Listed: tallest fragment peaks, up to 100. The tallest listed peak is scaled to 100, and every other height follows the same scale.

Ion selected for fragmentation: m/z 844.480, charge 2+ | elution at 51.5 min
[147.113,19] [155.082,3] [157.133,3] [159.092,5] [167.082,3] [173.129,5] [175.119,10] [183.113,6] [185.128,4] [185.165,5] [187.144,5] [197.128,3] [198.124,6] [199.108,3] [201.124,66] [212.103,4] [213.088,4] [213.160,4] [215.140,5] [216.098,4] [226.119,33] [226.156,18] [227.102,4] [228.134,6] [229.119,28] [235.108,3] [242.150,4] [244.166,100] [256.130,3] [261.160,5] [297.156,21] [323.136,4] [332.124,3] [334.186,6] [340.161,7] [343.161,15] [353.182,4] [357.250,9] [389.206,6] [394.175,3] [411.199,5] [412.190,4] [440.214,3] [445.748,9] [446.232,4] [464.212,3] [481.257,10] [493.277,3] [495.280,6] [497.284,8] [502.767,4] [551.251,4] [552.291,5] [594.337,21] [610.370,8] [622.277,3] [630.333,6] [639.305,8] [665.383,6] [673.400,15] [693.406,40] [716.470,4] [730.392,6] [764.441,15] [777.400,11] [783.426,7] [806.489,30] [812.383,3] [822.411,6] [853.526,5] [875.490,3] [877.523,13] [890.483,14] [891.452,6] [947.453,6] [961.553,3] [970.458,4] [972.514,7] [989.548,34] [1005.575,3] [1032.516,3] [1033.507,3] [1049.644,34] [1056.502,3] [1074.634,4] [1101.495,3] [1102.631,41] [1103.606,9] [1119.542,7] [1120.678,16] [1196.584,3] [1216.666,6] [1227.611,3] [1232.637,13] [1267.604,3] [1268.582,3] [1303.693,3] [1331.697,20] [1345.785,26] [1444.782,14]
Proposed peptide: DINPQAPVHFLVIPK
Est. probability: 0.99
Lower-ranked matches: none in contention
Modifications: none
Molecular formula: C80H126N20O20
Monoisotopic mass: 1686.9457 Da
Matched intensity: 54%
Backbone bonds with an ion: 12 of 14
What each peak is: 244.166 [y2+], 201.124 [a2+], 693.406 [internal PVHFLV], 1049.644 [y9+], 229.119 [b2+], 1345.785 [y12+], 297.156 [internal PQA], 594.337 [internal PVHFL], 1331.697 [b12+], 147.113 [y1+], 226.156 [y2-H2O+], 1120.678 [y10+], 673.400 [y12++], 343.161 [b3+], 1444.782 [b13+], 1232.637 [b11+], 481.257 [internal PVHF], 357.250 [y3+], 497.284 [internal VHFL], 639.305 [b6+], 340.161 [internal NPQ], 1119.542 [b10+], 630.333 [internal PQAPVH], 334.186 [internal PVH], 853.526 [y7+], 411.199 [internal NPQA], 716.470 [y6+], 551.251 [b5-NH3+], 493.277 [internal PQAPV], 622.277 [b6-NH3+], 440.214 [b4+]

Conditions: The protease used was trypsin. Source instrument: Orbitrap Fusion Lumos.